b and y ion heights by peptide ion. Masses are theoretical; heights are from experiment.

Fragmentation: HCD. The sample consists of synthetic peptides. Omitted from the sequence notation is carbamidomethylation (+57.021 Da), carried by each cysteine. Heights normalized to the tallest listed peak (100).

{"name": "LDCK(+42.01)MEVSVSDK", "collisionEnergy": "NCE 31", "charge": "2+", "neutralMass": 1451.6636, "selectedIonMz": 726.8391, "x": [147.113, 229.118, 262.140, 349.172, 389.149, 448.240, 535.272, 559.254, 612.784, 634.341, 670.297, 690.295, 763.383, 894.424, 1064.529, 1224.560, 1339.587], "height": [28, 12, 39, 54, 11, 17, 53, 5, 42, 38, 5, 6, 58, 100, 39, 19, 18], "annotation": ["y(1)", "b(2)", "y(2)", "y(3)", "b(3)", "y(4)", "y(5)", "b(4)", "y(10)++", "y(6)", "y(11)++", "b(5)", "y(7)", "y(8)", "y(9)", "y(10)", "y(11)"]}

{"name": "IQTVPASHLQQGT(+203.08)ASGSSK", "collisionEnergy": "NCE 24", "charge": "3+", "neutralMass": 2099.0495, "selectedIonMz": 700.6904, "x": [242.150, 343.198, 442.266, 745.858, 829.903, 879.437, 897.416, 929.961, 993.990], "height": [44, 13, 11, 1, 92, 17, 1, 100, 3], "annotation": ["b(2)", "b(3)", "b(4)", "y(13)++", "y(15)++", "y(16)++", "y(8)", "y(17)++", "y(18)++"]}

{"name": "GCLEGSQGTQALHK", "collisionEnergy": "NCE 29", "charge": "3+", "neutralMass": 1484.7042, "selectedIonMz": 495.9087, "x": [147.113, 218.059, 284.172, 331.143, 397.256, 441.743, 468.293, 485.259, 513.770, 578.291, 596.352, 634.833, 697.399, 754.421, 882.479, 969.511, 1026.533], "height": [17, 87, 32, 14, 4, 8, 14, 20, 49, 58, 6, 100, 8, 65, 6, 5, 38], "annotation": ["y(1)", "b(2)", "y(2)", "b(3)", "y(3)", "y(8)++", "y(4)", "y(9)++", "y(10)++", "y(11)++", "y(5)", "y(12)++", "y(6)", "y(7)", "y(8)", "y(9)", "y(10)"]}

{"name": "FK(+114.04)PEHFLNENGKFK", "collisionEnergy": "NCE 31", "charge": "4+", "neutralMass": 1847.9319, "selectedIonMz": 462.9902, "x": [147.113, 195.610, 240.152, 294.181, 297.174, 361.695, 366.198, 377.188, 390.214, 411.884, 418.717, 422.276, 450.722, 475.259, 479.298, 487.249, 507.264, 548.793, 564.285, 567.962, 568.283, 593.341, 616.309, 617.322, 628.807, 681.844, 722.383, 730.370, 753.368, 836.426, 949.510, 1096.579], "height": [48, 4, 12, 51, 13, 5, 4, 37, 36, 14, 14, 7, 23, 29, 79, 100, 19, 22, 35, 13, 11, 38, 12, 43, 19, 8, 26, 34, 21, 38, 9, 7], "annotation": ["y(1)", "b(2)++", "y(4)++", "y(2)", "y(5)++", "y(6)++", "y(9)+++", "b(5)++", "b(2)", "y(10)+++", "y(7)++", "y(3)", "b(6)++", "y(8)++", "y(4)", "y(12)+++", "b(7)++", "y(9)++", "b(8)++", "y(13)+++", "b(13)+++", "y(5)", "b(4)", "y(10)++", "b(9)++", "y(11)++", "y(6)", "y(12)++", "b(5)", "y(7)", "y(8)", "y(9)"]}

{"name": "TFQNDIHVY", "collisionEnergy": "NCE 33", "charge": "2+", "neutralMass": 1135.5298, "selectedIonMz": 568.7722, "x": [182.081, 249.123, 281.150, 377.182, 418.208, 428.701, 444.714, 518.248, 531.293, 646.320, 760.362, 856.395, 888.421, 1035.489], "height": [57, 58, 20, 10, 100, 12, 8, 7, 30, 21, 61, 10, 66, 10], "annotation": ["y(1)", "b(2)", "y(2)", "b(3)", "y(3)", "b(7)++", "y(7)++", "y(8)++", "y(4)", "y(5)", "y(6)", "b(7)", "y(7)", "y(8)"]}

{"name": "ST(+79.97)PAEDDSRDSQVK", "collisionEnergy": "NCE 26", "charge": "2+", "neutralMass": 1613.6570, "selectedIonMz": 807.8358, "x": [147.113, 246.181, 269.053, 461.272, 589.768, 673.813, 796.240, 819.432, 934.459, 1049.486, 1154.400, 1178.528], "height": [3, 3, 1, 6, 1, 100, 1, 6, 3, 2, 4, 2], "annotation": ["y(1)", "y(2)", "b(2)", "y(4)", "y(10)++", "y(12)++", "b(7)", "y(7)", "y(8)", "y(9)", "b(10)", "y(10)"]}

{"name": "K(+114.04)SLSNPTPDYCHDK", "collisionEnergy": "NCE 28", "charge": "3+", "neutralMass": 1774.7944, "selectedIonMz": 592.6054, "x": [262.140, 322.672, 330.177, 361.650, 371.198, 421.722, 443.261, 467.690, 530.293, 559.229, 566.740, 609.293, 644.336, 722.293, 837.320, 842.437, 934.372, 1035.420, 1132.473], "height": [1, 2, 2, 1, 4, 8, 3, 24, 3, 3, 3, 3, 59, 9, 5, 5, 100, 1, 1], "annotation": ["y(2)", "b(5)++", "b(2)", "y(5)++", "b(6)++", "b(7)++", "b(3)", "y(7)++", "b(4)", "y(4)", "y(9)++", "b(10)++", "b(5)", "y(5)", "y(6)", "b(7)", "y(7)", "y(8)", "y(9)"]}

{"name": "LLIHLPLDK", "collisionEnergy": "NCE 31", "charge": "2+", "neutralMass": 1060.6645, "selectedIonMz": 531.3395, "x": [147.113, 227.175, 262.140, 340.259, 361.713, 375.224, 418.255, 472.277, 474.797, 477.318, 585.361, 590.402, 687.455, 722.420, 800.539, 835.504, 915.566, 948.588], "height": [20, 62, 22, 4, 54, 4, 60, 100, 24, 29, 50, 28, 3, 62, 5, 48, 7, 6], "annotation": ["y(1)", "b(2)", "y(2)", "b(3)", "y(6)++", "y(3)", "y(7)++", "y(4)", "y(8)++", "b(4)", "y(5)", "b(5)", "b(6)", "y(6)", "b(7)", "y(7)", "b(8)", "y(8)"]}

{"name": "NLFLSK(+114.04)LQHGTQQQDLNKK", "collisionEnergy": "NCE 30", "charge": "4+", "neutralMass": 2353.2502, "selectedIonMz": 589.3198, "x": [147.113, 228.134, 275.208, 375.203, 389.251, 418.231, 501.272, 502.335, 575.319, 580.307, 593.987, 618.315, 622.998, 648.836, 656.010, 660.692, 709.715, 712.866, 745.420, 769.408, 873.479, 890.477, 933.993, 990.535, 1001.537, 1159.607], "height": [14, 40, 7, 28, 7, 6, 6, 12, 3, 23, 9, 9, 66, 21, 3, 73, 92, 10, 18, 37, 10, 14, 100, 12, 6, 5], "annotation": ["y(1)", "b(2)", "y(2)", "b(3)", "y(3)", "b(10)+++", "y(8)++", "y(4)", "b(5)", "y(10)++", "y(14)+++", "b(15)+++", "y(15)+++", "y(11)++", "b(16)+++", "y(16)+++", "y(17)+++", "y(12)++", "y(6)", "y(13)++", "y(7)", "y(14)++", "y(15)++", "y(16)++", "y(8)", "y(10)"]}

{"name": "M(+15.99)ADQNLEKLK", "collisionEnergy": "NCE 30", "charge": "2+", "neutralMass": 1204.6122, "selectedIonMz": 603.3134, "x": [147.113, 219.080, 260.197, 334.107, 388.292, 436.764, 462.165, 494.277, 517.334, 529.796, 576.208, 630.419, 689.292, 744.461, 818.335, 872.520, 946.430, 987.547, 1058.584], "height": [72, 76, 49, 39, 47, 10, 13, 25, 34, 19, 11, 23, 12, 50, 17, 50, 4, 100, 46], "annotation": ["y(1)", "b(2)", "y(2)", "b(3)", "y(3)", "y(7)++", "b(4)", "y(8)++", "y(4)", "y(9)++", "b(5)", "y(5)", "b(6)", "y(6)", "b(7)", "y(7)", "b(8)", "y(8)", "y(9)"]}

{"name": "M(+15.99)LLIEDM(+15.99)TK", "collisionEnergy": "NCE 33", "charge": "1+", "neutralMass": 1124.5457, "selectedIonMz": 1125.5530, "x": [147.113, 248.160, 261.127, 374.211, 395.196, 487.295, 510.223, 616.337, 639.265, 731.364, 752.349, 865.434, 878.400, 978.518], "height": [4, 13, 57, 100, 44, 17, 54, 8, 61, 17, 35, 21, 3, 6], "annotation": ["y(1)", "y(2)", "b(2)", "b(3)", "y(3)", "b(4)", "y(4)", "b(5)", "y(5)", "b(6)", "y(6)", "y(7)", "b(7)", "y(8)"]}

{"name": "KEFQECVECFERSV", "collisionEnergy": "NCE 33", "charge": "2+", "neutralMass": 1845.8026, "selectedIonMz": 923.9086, "x": [118.086, 205.118, 258.145, 361.219, 490.262, 533.272, 637.330, 662.314, 795.340, 797.361, 821.853, 822.345, 865.369, 921.413, 926.404, 1025.472, 1050.456, 1185.503, 1210.487, 1314.545, 1357.555, 1442.604, 1589.672], "height": [4, 9, 39, 70, 33, 11, 37, 19, 6, 78, 15, 26, 6, 13, 100, 48, 9, 85, 4, 63, 2, 24, 13], "annotation": ["y(1)", "y(2)", "b(2)", "y(3)", "y(4)", "b(4)", "y(5)", "b(5)", "y(12)++", "y(6)", "b(12)++", "b(6)", "b(13)++", "b(7)", "y(7)", "y(8)", "b(8)", "y(9)", "b(9)", "y(10)", "b(10)", "y(11)", "y(12)"]}

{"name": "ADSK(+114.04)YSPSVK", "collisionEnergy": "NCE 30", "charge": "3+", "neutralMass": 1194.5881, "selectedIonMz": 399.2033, "x": [147.113, 187.071, 215.637, 246.181, 274.103, 333.213, 430.266, 461.753, 505.269, 516.241, 517.298, 679.305, 680.361], "height": [27, 32, 25, 23, 4, 26, 100, 5, 5, 9, 43, 5, 56], "annotation": ["y(1)", "b(2)", "y(4)++", "y(2)", "b(3)", "y(3)", "y(4)", "y(7)++", "y(8)++", "b(4)", "y(5)", "b(5)", "y(6)"]}